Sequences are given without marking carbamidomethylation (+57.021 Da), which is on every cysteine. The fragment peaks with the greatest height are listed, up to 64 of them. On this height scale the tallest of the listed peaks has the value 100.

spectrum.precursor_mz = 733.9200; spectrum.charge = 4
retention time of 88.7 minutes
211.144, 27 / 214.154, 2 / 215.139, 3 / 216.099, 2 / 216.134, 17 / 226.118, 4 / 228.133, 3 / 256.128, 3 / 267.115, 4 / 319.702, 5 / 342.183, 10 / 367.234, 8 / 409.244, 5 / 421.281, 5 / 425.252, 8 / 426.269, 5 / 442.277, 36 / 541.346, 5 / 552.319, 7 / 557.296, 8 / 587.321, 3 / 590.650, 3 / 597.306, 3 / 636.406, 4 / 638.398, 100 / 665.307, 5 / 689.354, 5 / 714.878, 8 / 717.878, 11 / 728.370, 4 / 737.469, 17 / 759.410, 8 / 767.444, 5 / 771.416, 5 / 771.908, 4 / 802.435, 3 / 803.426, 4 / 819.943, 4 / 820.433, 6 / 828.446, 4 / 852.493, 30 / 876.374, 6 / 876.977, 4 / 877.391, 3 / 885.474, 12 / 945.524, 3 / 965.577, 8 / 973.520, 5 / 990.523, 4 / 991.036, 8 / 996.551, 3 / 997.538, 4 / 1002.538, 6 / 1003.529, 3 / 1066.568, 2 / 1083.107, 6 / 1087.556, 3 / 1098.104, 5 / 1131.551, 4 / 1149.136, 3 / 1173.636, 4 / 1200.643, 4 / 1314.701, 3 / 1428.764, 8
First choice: SKPIPIMPASPQKGHAVNLLDVPVPVAR with an M+1 precursor (90%)
Mods: none; Cleavages seen: 10 of 27; Protein's organism: Homo sapiens; Neutral mass: 2931.651 Da (M+1 peak); Stretches of unproven order: S1-K2, P3-I4, P5-I6, P8-L19, P25-R28
Marked peaks:
- internal PI, 211.144
- b2+, 216.134
- internal PQ, 226.118
- internal NL, 228.133
- internal PAS, 256.128
- y6++, 319.702
- internal PIM, 342.183
- internal VPVA, 367.234
- b4-NH3+, 409.244
- internal PIPI, 421.281
- y4-NH3+, 425.252
- b4+, 426.269
- y4+, 442.277
- y5+, 541.346
- internal PIPIM, 552.319
- internal PIMPAS, 597.306
- b6+, 636.406
- y6+, 638.398
- y7+, 737.469
- b7+, 767.444
- y8+, 852.493
- y9+, 965.577
- y21++, 1083.107
- b21++, 1098.104

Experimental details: Sample origin: Homo sapiens. Conditions of this sample: material: cultured cells; fraction: HILIC fraction 14. The protease used was trypsin. Fragmentation | HCD.